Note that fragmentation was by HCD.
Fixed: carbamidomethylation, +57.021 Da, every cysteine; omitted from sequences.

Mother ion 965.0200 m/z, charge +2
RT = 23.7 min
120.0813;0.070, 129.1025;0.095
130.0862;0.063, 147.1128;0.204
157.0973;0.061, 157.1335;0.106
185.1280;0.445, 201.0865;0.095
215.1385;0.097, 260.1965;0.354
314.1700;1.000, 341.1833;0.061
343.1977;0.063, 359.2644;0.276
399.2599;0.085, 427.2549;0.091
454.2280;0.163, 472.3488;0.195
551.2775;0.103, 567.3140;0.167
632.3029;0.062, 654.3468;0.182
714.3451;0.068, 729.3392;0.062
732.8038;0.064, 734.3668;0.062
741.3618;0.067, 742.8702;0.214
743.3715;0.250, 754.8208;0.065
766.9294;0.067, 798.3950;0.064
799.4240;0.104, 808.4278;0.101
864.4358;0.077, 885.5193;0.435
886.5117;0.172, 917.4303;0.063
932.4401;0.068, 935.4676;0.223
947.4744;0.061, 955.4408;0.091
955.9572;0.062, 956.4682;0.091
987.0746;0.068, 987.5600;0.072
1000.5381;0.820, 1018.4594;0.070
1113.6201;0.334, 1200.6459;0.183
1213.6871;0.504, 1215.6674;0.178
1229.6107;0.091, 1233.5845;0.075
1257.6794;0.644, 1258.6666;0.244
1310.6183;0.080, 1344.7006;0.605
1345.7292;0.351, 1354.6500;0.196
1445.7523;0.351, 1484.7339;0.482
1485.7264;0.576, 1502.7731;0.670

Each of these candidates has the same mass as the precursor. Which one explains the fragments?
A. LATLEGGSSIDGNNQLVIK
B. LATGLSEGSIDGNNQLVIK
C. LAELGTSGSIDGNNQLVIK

The answer is LAELGTSGSIDGNNQLVIK, option C. The number of matched b and y ions is 11 for A, 11 for B and 16 for C.

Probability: 0.99
Peak labels: 129.1025 -> y1-H2O | 130.0862 -> y1-NH3 | 147.1128 -> y1 | 157.1335 -> a2 | 185.1280 -> b2 | 201.0865 -> internal AE | 260.1965 -> y2 | 314.1700 -> b3 | 359.2644 -> y3 | 399.2599 -> a4 | 427.2549 -> b4 | 472.3488 -> y4 | 567.3140 -> b6-H2O | 654.3468 -> b7-H2O | 743.3715 -> y15-NH3++ | 798.3950 -> b9-H2O | 799.4240 -> y16-H2O++ | 808.4278 -> y16++ | 864.4358 -> y17-NH3++ | 885.5193 -> y8 | 1000.5381 -> y9 | 1113.6201 -> y10 | 1200.6459 -> y11 | 1257.6794 -> y12 | 1344.7006 -> y13 | 1445.7523 -> y14 | 1502.7731 -> y15